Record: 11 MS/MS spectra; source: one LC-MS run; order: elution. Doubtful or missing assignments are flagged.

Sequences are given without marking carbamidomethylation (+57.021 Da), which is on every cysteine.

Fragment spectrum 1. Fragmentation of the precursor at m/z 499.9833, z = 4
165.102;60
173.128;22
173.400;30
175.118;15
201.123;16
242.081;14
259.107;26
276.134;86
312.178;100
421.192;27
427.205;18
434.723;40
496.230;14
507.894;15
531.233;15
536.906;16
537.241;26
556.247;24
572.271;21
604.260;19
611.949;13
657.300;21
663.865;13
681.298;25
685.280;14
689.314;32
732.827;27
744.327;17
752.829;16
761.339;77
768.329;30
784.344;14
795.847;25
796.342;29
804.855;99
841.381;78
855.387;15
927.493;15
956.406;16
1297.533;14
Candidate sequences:
  FQLSGSGLNHDPSTEDHR: very high, 99%
Theoretical neutral mass: 1995.9035 Da
Backbone bonds with an ion: 14 of 17
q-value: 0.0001
Fragment matches:
173.128  int(LS-CO)
175.118  y1
201.123  int(LS)
259.107  b2-NH3
276.134  b2
312.178  y2
421.192  y7^2+
427.205  y3
507.894  y14^3+
536.906  y15^3+
537.241  y15^3+ iso1
556.247  y4
604.260  y10^2+
657.300  y5
689.314  y12^2+
732.827  y13^2+
744.327  y6
752.829  y14-NH3^2+
761.339  y14^2+
795.847  y15-H2O^2+
796.342  y15-NH3^2+
804.855  y15^2+
841.381  y7
956.406  y8

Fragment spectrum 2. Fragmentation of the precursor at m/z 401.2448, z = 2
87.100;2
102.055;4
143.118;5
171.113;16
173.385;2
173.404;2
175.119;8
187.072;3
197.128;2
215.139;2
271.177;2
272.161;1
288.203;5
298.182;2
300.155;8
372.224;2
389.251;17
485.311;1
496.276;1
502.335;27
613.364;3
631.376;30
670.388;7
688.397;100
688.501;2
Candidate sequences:
  LGELTLR: very high, 99%
Theoretical neutral mass: 800.4756 Da
Backbone bonds with an ion: 6 of 6
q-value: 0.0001
Fragment matches:
102.055  imm(E)
143.118  a2
171.113  b2
175.119  y1
187.072  int(GE)
197.128  int(LT-H2O)
215.139  int(LT)
271.177  y2-NH3
272.161  a3
288.203  y2
300.155  b3
372.224  y3-NH3
389.251  y3
485.311  y4-NH3
496.276  b5-H2O
502.335  y4
613.364  y5-H2O
631.376  y5
670.388  y6-H2O
688.397  y6

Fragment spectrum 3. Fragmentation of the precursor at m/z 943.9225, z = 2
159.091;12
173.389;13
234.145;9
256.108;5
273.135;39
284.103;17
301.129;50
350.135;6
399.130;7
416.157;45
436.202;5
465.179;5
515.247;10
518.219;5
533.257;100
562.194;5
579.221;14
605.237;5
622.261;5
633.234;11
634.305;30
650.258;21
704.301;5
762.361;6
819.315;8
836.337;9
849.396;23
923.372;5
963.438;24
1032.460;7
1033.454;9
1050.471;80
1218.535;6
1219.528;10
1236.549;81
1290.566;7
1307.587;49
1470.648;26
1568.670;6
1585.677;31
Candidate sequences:
  CFEAGALATGASCTISDR: low, 55%
  something else: low, 45%
Fragment matches:
1050.471  y10-NH3
Probable second peptide in the scan: NWDYAWSNSQTPSDSK (2+), giving y2 234.145, b2 301.129, b3 416.157, y4 436.202, y5 533.257, b4 579.221, y6 634.305, b5 650.258, y7 762.361, b6 836.337, y8 849.396, b7 923.372, y9 963.438, y11 1236.549, y12 1307.587, y13 1470.648, y14 1585.677

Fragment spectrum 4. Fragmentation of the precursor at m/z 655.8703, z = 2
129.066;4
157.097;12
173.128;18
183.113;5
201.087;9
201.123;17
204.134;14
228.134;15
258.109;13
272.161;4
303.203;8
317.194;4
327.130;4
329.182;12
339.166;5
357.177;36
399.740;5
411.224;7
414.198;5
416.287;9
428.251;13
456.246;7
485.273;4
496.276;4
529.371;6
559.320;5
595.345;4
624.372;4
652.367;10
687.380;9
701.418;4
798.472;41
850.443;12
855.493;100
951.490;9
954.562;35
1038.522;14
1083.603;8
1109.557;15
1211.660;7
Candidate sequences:
  VGAEVGPGDILVGK: very high, 99%
Theoretical neutral mass: 1309.7242 Da
Backbone bonds with an ion: 11 of 13
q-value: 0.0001
Fragment matches:
129.066  int(GA)
157.097  b2
201.087  int(AE)
204.134  y2
228.134  b3
258.109  int(GAE)
303.203  y3
327.130  int(GPGD)
329.182  a4
339.166  b4-H2O
357.177  b4
399.740  y8^2+
416.287  y4
428.251  y9^2+
456.246  b5
496.276  int(PGDIL)
529.371  y5
595.345  int(PGDILV)
701.418  y7
798.472  y8
855.493  y9
954.562  y10
1083.603  y11
1211.660  y13
Probable second peptide in the scan: SLASTYQELAAR (2+), giving b2 201.123, b3 272.161, y3 317.194, y5 559.320, y6 687.380, y7 850.443, y8 951.490, y9 1038.522, y10 1109.557

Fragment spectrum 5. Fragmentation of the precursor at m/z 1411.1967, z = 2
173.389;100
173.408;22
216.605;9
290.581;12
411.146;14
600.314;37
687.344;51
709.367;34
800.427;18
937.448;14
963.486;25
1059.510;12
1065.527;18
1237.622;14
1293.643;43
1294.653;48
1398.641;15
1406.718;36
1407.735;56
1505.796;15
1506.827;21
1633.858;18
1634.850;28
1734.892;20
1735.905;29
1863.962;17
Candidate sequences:
  AVTNDEDLTQTGAVLGTATYISPEQAR: high, 90%
Theoretical neutral mass: 2820.3777 Da
Backbone bonds with an ion: 9 of 26
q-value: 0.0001
Fragment matches:
600.314  y5
687.344  y6
800.427  y7
963.486  y8
1293.643  y12
1294.653  y12 iso1
1398.641  b14-NH3
1406.718  y13
1505.796  y14
1633.858  y16
1634.850  y16 iso1
1734.892  y17
1735.905  y17 iso1

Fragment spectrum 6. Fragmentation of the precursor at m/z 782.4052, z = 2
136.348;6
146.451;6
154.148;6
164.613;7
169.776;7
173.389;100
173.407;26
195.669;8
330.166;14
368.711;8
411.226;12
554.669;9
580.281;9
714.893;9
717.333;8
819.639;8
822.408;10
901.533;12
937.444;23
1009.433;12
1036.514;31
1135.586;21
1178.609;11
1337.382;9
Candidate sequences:
  LDTVVVDIESNGFR: high, 90%
Theoretical neutral mass: 1562.7940 Da
Backbone bonds with an ion: 6 of 13
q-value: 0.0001
Fragment matches:
330.166  b3
411.226  b4-H2O
580.281  y5
822.408  y7
937.444  y8
1036.514  y9
1135.586  y10

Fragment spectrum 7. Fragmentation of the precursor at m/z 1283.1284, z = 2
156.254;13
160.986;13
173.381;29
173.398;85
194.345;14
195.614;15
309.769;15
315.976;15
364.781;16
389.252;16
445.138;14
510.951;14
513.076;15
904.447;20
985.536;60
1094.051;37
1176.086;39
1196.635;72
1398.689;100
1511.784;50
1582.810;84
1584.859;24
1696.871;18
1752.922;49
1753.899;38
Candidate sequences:
  SQYPSSYGLAIDSPNPEQEILTR: high, 90%
Theoretical neutral mass: 2564.2395 Da
Backbone bonds with an ion: 8 of 22
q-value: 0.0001
Fragment matches:
389.252  y3
985.536  y8
1094.051  y20^2+
1196.635  y10
1398.689  y12
1511.784  y13
1582.810  y14
1752.922  y16

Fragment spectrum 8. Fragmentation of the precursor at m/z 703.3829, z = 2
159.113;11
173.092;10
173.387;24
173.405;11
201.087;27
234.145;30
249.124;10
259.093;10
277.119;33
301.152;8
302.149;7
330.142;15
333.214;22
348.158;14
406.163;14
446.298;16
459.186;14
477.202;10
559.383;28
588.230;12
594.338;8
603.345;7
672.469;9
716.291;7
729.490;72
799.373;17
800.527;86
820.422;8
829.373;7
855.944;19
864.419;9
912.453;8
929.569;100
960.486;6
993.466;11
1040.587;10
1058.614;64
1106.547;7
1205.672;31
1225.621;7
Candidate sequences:
  EAFEEAGILLVSK: very high, 99%
Theoretical neutral mass: 1404.7500 Da
Backbone bonds with an ion: 10 of 12
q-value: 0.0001
Fragment matches:
173.092  a2
201.087  b2
234.145  y2
249.124  int(FE-CO)
259.093  int(EE)
277.119  int(FE)
330.142  b3-H2O
333.214  y3
348.158  b3
406.163  int(FEE)
446.298  y4
459.186  b4-H2O
477.202  b4
559.383  y5
588.230  b5-H2O
594.338  y11-H2O^2+
603.345  y11^2+
672.469  y6
716.291  b7-H2O
729.490  y7
800.527  y8
829.373  b8-H2O
929.569  y9
1058.614  y10
1205.672  y11
Probable second peptide in the scan: SVNVATLEAAELLASDDHVR (3+), giving b3 301.152, y7 799.373, y8 912.453, y11 1225.621

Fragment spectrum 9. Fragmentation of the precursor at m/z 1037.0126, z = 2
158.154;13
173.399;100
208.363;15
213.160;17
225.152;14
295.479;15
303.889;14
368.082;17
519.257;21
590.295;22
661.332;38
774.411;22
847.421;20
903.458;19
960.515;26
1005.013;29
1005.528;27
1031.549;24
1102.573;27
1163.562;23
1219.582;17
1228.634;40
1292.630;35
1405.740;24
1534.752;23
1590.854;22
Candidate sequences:
  (pyro)-QKDALEIEM(ox)LELAASAADR: high, 90%
Theoretical neutral mass: 2072.0096 Da
Backbone bonds with an ion: 7 of 18
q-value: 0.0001
Fragment matches:
519.257  y5
590.295  y6
661.332  y7
774.411  y8
903.458  y9
1228.634  y12-CH4SO
1292.630  y12
1534.752  y14

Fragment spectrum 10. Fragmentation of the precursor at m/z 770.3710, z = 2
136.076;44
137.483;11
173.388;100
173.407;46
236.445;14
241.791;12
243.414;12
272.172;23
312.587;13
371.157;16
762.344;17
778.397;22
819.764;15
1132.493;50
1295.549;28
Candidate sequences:
  LASGFDGNPTGDYII: low, 60%
  something else: low, 40%
Fragment matches:
136.076  imm(Y)
371.157  int(PTGD)
762.344  b8
778.397  y7
1132.493  b12
1295.549  b13

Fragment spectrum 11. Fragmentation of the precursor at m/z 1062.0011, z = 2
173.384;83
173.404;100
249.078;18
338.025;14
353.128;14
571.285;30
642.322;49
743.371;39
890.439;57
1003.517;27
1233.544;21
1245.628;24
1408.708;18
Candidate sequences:
  DALGGGEDYELLFTAPDPSR: high, 90%
Theoretical neutral mass: 2121.9855 Da
Backbone bonds with an ion: 7 of 19
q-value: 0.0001
Fragment matches:
571.285  y5
642.322  y6
743.371  y7
890.439  y8
1003.517  y9
1233.544  b12
1245.628  y11
1408.708  y12

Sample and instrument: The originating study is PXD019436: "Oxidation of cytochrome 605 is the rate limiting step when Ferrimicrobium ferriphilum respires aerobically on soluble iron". Taxon: Ferrimicrobium acidiphilum DSM 19497. Sample details: run type: fraction series; strain: DSM 19497; material: cells; fraction: basic reverse phase fraction 08. Digest: trypsin. The instrument was Orbitrap Fusion, and the fragmentation method was HCD.